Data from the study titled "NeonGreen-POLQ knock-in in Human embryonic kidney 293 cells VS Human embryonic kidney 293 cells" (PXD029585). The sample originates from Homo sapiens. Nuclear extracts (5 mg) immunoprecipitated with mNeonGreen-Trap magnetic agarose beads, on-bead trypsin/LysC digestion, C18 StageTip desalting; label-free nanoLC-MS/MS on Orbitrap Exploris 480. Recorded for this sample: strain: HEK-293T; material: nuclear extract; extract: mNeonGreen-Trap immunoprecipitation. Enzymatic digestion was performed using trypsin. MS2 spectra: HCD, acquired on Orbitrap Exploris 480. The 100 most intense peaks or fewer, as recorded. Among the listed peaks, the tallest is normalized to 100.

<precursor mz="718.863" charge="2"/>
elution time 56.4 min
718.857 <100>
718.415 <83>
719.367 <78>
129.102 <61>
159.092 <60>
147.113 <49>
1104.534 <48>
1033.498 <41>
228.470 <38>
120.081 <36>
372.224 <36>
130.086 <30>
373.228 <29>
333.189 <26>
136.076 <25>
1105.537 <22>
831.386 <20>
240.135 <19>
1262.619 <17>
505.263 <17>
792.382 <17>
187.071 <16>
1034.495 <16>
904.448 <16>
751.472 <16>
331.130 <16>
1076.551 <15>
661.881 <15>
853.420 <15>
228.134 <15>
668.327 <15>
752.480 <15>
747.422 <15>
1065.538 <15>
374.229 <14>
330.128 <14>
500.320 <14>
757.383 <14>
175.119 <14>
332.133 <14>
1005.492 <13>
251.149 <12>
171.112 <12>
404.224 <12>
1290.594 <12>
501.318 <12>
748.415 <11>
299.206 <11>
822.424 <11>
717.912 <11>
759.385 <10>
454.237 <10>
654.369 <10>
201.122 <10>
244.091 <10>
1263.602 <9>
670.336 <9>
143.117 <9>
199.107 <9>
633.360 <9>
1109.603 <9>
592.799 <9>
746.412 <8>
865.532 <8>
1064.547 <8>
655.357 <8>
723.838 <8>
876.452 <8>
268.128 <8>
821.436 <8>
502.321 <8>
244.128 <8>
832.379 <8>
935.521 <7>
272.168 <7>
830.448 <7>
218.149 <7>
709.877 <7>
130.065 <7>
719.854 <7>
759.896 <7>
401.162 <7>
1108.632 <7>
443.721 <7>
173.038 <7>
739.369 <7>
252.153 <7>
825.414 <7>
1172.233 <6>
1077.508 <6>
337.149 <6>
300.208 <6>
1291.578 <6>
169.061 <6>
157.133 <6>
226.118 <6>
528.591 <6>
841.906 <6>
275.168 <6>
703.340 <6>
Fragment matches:
  147.113 y1 +K
  333.189 y2 +W
  404.224 y3 +A
  670.336 b6
  757.383 b7 +S
  904.448 b8 +F
  1033.498 b9 +E
  1104.534 b10 +A
  1290.594 b11 +W
  129.102 y1-H2O
  130.086 y1-NH3
  1005.492 y9-NH3
  1262.619 y11-H2O
  1263.602 y11-NH3
  739.369 b7-H2O
  443.721 b8-H2O²⁺
  876.452 a8
  718.857 precursor²⁺
  330.128 internal EEA
  120.081 imm(F)
  159.092 imm(W)
  1034.495 b9+i
  1105.537 b10+i
Shortlist: {"REEALASFEAWK": "99%"}
PTMs: none
Calculated monoisotopic mass: 1435.7096 Da
Explained intensity: 38%
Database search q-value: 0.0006
Precursor neutral mass: 1435.711 Da